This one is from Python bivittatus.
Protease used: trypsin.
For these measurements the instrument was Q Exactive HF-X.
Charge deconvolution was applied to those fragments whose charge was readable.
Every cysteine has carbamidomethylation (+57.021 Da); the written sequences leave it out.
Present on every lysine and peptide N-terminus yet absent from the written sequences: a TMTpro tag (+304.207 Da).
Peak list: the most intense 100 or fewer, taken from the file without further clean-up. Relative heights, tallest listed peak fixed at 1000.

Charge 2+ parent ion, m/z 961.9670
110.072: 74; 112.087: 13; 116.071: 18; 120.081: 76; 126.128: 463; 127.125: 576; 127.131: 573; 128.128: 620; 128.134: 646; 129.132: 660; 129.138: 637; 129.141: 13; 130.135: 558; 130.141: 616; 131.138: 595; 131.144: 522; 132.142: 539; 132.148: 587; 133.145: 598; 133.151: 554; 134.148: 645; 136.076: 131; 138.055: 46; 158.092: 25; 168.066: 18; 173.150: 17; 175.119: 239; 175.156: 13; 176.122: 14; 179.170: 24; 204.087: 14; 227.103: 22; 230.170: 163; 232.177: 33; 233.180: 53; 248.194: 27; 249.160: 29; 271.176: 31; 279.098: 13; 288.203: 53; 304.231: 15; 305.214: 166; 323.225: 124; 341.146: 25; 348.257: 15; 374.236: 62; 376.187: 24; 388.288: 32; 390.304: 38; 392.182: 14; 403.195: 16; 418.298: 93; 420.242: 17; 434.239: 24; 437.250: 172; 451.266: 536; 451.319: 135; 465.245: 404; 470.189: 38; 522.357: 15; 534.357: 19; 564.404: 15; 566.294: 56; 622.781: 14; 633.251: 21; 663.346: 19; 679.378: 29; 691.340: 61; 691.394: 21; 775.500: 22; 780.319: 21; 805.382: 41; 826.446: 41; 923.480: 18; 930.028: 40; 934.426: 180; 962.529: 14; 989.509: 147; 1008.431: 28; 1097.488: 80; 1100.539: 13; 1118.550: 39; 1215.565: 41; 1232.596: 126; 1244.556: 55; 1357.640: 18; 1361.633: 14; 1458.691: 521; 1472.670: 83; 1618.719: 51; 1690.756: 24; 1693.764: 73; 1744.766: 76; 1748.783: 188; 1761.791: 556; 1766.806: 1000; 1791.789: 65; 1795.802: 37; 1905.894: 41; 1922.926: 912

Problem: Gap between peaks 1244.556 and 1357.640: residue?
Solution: The difference is 113.084, which corresponds to leucine or isoleucine (L/I), residue mass 113.084.

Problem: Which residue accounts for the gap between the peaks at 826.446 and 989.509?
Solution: The gap equals 163.063 and corresponds to tyrosine (Y), which has a residue mass of 163.063.

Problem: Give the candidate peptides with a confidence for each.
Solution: {"CPENEYFLDYIR": 0.99}

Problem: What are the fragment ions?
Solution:
175.119	y1
288.203	y2
451.266	y3
566.294	y4
679.378	y5
826.446	y6
989.509	y7
1118.550	y8
1232.596	y9
1361.633	y10
1458.691	y11
465.245	b1
691.340	b3
805.382	b4
934.426	b5
1097.488	b6
1244.556	b7
1357.640	b8
1472.670	b9
158.092	y1-17
271.176	y2-17
434.239	y3-17
1100.539	y8-18
1215.565	y9-17
1618.719	b10-17
437.250	a1
663.346	a3
1922.926	precursor
227.103	internal PE
279.098	internal DY
341.146	internal PEN
376.187	internal FLD
392.182	internal LDY
470.189	internal PENE
633.251	internal PENEY
780.319	internal PENEYF
112.087	immonium R-17
120.081	immonium F
136.076	immonium Y
305.214	tag ion
126.128	tag reporter
127.125	tag reporter
127.131	tag reporter
128.128	tag reporter
128.134	tag reporter
129.132	tag reporter
129.138	tag reporter
129.141	tag reporter
130.135	tag reporter
130.141	tag reporter
131.138	tag reporter
131.144	tag reporter
132.142	tag reporter
132.148	tag reporter
133.145	tag reporter
133.151	tag reporter
134.148	tag reporter
176.122	y1 isotope

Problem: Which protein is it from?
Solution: Unconventional myosin-Ic (MYO1C, A0A9F2R652), residues 768 to 779.

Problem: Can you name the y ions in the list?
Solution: y1, y2, y3, y4, y5, y6, y7, y8, y9, y10 and y11.

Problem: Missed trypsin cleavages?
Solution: None present.